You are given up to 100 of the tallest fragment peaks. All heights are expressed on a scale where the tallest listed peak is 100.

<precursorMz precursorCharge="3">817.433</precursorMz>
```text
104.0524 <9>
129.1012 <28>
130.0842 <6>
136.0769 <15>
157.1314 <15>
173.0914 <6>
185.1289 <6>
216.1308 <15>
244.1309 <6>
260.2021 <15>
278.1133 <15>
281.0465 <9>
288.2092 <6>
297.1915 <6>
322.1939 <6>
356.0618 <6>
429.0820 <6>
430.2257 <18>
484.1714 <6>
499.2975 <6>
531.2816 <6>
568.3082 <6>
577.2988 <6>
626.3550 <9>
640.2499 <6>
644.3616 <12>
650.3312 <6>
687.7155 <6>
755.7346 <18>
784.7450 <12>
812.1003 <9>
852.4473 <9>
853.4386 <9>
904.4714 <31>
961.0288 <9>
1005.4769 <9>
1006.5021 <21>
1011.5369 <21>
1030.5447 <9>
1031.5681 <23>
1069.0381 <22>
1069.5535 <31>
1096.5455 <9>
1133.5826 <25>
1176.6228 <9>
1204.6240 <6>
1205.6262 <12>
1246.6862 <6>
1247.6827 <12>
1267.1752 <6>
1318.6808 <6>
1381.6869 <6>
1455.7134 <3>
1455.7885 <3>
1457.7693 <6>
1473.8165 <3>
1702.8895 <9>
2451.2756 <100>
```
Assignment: VSKDTIGFENILKENEEMLLK, 90%
Modified residues: none
Molecular formula: C108H180N26O36S
Share of listed intensity explained: 22%
Backbone bonds with an ion: 7 of 20
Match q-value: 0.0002
Neutral mass: 2449.277 Da
Fragment annotation: y8 at 1005.4769 | y9 at 1133.5826 | y10 at 1246.6862 | y12 at 1473.8165 | b4 at 430.2257 | b5 at 531.2816 | b6 at 644.3616 | b11 at 1204.6240 | y1-H2O at 129.1012 | y1-NH3 at 130.0842 | y12-H2O at 1455.7885 | b3-H2O at 297.1915 | b6-H2O at 626.3550 | a11 at 1176.6228 | imm. M at 104.0524

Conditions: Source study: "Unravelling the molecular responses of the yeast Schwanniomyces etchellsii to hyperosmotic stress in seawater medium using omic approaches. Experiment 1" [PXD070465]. Conditions of this sample: organism: Schwanniomyces etchellsii; strain: CECT 11406; material: yeast cells. The proteins were cleaved with trypsin. The peptides were measured on TripleTOF 6600+.